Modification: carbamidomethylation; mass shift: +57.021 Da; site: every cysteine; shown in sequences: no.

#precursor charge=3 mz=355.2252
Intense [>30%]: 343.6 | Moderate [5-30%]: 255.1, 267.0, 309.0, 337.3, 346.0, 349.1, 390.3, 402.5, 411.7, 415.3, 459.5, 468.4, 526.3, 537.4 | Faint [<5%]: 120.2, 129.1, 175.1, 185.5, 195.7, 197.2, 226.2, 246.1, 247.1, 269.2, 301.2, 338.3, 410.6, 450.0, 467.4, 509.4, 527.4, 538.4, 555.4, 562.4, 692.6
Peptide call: KLALEHKPK (confident, 99%)
Mods: none
Formula: C49H86N14O12
Error: -1.1 ppm
Matched intensity: 26%
Protein's organism: Staphylococcus aureus
Precursor neutral mass: 1062.654 Da
Order not shown by the fragments: A3-E5, H6-K9
Matched peaks:
129.1 y1-H2O+
226.2 y2-H2O+
255.1 y4++
411.7 y7++
459.5 b8++ or y8-H2O++
468.4 y8++
509.4 y4+
537.4 b5-H2O+
538.4 b5-H2O+ M+1
555.4 b5+

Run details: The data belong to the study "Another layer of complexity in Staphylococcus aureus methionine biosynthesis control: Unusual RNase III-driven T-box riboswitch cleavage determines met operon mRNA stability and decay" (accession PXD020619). Organism(s): Staphylococcus aureus subsp. aureus str. Newman. The sample: strain: Newman; material: cells; medium: chemically defined medium without methionine; treatment: methionine addition after methionine deprivation; dose: 10 mM methionine. Proteolysis: trypsin. Fragment tolerance: 0.5 m/z.